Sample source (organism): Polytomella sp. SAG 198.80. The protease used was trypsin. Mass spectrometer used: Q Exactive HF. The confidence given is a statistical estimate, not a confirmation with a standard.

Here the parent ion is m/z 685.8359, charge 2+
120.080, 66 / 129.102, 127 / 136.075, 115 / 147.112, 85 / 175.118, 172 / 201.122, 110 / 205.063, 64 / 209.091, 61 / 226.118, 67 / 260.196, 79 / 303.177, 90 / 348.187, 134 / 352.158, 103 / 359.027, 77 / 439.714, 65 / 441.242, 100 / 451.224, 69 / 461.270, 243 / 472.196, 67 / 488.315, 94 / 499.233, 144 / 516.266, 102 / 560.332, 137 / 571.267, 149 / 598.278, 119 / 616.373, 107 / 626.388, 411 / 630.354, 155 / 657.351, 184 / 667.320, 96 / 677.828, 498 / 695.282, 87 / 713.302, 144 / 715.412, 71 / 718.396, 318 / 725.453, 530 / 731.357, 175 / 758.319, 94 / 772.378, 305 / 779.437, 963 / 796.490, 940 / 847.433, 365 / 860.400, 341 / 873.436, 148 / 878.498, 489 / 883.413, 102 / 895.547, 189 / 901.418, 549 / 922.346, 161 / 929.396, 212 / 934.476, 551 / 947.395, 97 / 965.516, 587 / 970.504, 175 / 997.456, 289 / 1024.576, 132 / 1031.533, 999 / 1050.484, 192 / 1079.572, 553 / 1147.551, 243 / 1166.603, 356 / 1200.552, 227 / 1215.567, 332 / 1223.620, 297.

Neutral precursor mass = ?
With 1.00728 as the proton mass, (m/z − 1.00728) × 2 = 1369.657 Da.

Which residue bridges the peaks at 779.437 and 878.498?
The residue mass of valine (V) is 99.068, which matches the gap of 99.061.

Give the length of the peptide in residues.
Number of residues: 12.

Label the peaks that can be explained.
175.118	y1
488.315	y4
616.373	y5
779.437	y6
878.498	y7
965.516	y8
1079.572	y9
1166.603	y10
1223.620	y11
205.063	b2
136.075	Y immonium

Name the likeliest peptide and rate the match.
M[+15.9949]GSNSVYQSLLR
Assignment confidence: 99%

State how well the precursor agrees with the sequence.
The calculated m/z is 685.8403, so the error is -6.4 ppm.

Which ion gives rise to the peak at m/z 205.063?
m/z 205.063 is labelled b2, which refers to the first 2 residues (MG), charge 1+.